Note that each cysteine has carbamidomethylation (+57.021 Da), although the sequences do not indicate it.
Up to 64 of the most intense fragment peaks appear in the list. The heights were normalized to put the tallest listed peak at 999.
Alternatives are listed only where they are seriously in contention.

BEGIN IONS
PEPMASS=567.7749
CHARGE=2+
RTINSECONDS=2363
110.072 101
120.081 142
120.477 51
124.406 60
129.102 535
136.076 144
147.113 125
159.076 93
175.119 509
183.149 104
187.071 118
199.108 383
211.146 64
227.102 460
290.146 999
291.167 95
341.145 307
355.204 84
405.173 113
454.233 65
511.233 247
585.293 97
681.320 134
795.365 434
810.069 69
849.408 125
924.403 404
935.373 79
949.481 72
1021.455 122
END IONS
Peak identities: {"136.076": "imm(Y)", "175.119": "y1", "183.149": "a2", "199.108": "int. PE-CO", "211.146": "b2", "227.102": "int. PE", "290.146": "y2", "341.145": "int. PEN", "405.173": "y3", "454.233": "b4", "511.233": "y8(2+)", "681.320": "y5", "795.365": "y6", "924.403": "y7", "1021.455": "y8"}
Shortlist:
* LPENLYN[Deamidated]DR [0.99]
Modified residues: deamidation on N7; Molecular formula: C49H75N13O18; Precursor mass error: -0.0 ppm; Explained intensity: 71%; Bonds covered: 7 of 8; Measured neutral mass: 1133.535 Da

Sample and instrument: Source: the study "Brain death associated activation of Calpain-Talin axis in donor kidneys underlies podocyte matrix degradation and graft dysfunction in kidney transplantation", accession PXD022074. Sampled organism(s): Homo sapiens. Conditions of this sample: run type: fraction series; material: kidney cortex biopsy, pooled; fraction: gel slice 23. Protease: trypsin. Acquisition instrument: Q Exactive HF.